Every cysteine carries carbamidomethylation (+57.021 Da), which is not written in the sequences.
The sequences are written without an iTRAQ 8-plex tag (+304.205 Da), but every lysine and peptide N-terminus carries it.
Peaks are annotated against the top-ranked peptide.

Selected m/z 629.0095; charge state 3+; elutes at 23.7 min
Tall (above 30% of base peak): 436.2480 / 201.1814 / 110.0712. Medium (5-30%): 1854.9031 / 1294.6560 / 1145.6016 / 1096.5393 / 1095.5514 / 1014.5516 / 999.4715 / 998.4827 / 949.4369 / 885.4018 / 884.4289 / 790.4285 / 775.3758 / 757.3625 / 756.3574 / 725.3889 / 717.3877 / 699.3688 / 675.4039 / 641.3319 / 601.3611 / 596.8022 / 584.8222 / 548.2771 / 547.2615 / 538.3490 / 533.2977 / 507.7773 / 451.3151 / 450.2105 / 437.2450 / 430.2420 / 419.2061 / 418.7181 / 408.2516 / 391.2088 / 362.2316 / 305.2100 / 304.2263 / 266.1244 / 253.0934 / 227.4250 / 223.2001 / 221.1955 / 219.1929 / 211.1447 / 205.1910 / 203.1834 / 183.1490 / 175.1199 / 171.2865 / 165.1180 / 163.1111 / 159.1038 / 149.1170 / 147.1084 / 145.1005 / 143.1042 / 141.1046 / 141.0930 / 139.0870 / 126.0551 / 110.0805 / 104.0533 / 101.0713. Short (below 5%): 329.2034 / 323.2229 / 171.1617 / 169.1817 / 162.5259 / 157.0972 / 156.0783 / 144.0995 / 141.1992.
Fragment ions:
m/z 451.3151: y1 +K
m/z 538.3490: y2 +S
m/z 675.4039: y3 +H
m/z 790.4285: y4 +D
m/z 584.8222: y7²⁺ +HQL
m/z 725.3889: y10²⁺ +PPS
m/z 436.2480: b1 +M
m/z 533.2977: b2 +P
m/z 717.3877: b4 +PS
m/z 329.2034: y3-H2O²⁺
m/z 1014.5516: y6-NH3
m/z 507.7773: y6-NH3²⁺
m/z 699.3688: b4-H2O
m/z 418.7181: b5-H2O²⁺
m/z 596.8022: b8-H2O²⁺
m/z 408.2516: a1
m/z 547.2615: int. PPSHQ
m/z 101.0713: imm(Q)
m/z 104.0533: imm(M)
m/z 110.0712: imm(H)
m/z 305.2100: whole tag
Possible peptides:
- MPPSHQLDHSK (prob. 0.99)
Matched intensity: 41%
Backbone bonds with an ion: 7 of 10
Observed mass: 1884.007 Da

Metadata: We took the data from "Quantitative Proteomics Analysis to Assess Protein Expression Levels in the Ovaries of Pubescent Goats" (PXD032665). Biological source: Capra hircus. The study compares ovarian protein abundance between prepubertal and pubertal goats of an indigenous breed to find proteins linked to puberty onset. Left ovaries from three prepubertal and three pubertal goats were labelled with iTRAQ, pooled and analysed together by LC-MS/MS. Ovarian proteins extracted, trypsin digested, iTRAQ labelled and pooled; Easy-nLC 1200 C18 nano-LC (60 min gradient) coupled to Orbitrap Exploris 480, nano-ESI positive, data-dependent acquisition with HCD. Proteins were digested with trypsin.